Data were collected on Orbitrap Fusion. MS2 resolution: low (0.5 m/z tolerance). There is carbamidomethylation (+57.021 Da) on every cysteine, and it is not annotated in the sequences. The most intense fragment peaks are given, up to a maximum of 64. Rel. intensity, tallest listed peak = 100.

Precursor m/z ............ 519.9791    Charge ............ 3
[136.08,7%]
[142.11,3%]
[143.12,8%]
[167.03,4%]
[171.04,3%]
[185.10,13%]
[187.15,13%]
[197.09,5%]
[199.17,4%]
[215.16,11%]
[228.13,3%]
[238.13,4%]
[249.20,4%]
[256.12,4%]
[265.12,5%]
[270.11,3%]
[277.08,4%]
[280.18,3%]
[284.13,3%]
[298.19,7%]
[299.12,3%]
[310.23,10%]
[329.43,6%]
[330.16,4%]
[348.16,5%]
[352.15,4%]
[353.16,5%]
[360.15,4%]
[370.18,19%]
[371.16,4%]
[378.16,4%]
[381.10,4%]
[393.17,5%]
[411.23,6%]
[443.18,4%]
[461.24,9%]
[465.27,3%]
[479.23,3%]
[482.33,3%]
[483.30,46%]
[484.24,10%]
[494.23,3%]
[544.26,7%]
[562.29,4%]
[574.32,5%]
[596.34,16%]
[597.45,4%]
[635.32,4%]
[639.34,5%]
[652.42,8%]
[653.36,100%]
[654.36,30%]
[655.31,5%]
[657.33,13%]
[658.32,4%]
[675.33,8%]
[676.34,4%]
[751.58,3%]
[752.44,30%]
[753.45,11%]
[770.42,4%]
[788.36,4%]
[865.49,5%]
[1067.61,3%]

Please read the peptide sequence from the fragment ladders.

Precursor m/z 519.9791, charge 3+, neutral mass 1556.915 Da.

We read the y series from the C-terminus, starting from water plus a proton (19.018):
y ion 185.10: +166.08 = a stretch that the mass alone does not identify
y ion 256.12: +71.02 = A
y ion 370.18: +114.06 = N
y ion 483.30: +113.12 = L/I
y ion 596.34: +113.04 = L/I
y ion 653.36: +57.02 = G
y ion 752.44: +99.08 = V
y ion 865.49: +113.05 = L/I
y ion 1067.61: +202.12 = possibly A + M, or D + S, or T + T (order not shown)
What is left from the last y ion to MH+: 490.31 = a stretch that the mass alone does not identify

These steps get as far as [490.31][202.12]LVGLLNA[166.08], leaving the gaps open. I and L are not distinguished.

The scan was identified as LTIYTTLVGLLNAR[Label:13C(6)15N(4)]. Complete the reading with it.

490.31 = LTIY (calculated 490.279)
202.12 = TT (calculated 202.095)
166.08 = R[Label:13C(6)15N(4)] (calculated 166.109)
Peptide mass: 1556.917 Da (calculated).

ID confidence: 99%
Peak assignments: 136.08 = immonium Y | 185.10 = y1 | 187.15 = a2 | 197.09 = b2-18 | 215.16 = b2 | 238.13 = y2-18 | 256.12 = y2 | 310.23 = b3-18 | 352.15 = y3-18 | 353.16 = y3-17 | 370.18 = y3 | 371.16 = y3 isotope | 465.27 = y4-18 | 483.30 = y4 | 484.24 = y4 isotope | 574.32 = b5-18 | 596.34 = y5 | 597.45 = y5 isotope | 635.32 = y6-18 | 653.36 = y6 | 654.36 = y6 isotope | 675.33 = b6-18 | 676.34 = b6-18 isotope | 752.44 = y7 | 753.45 = y7 isotope | 865.49 = y8 | 1067.61 = y10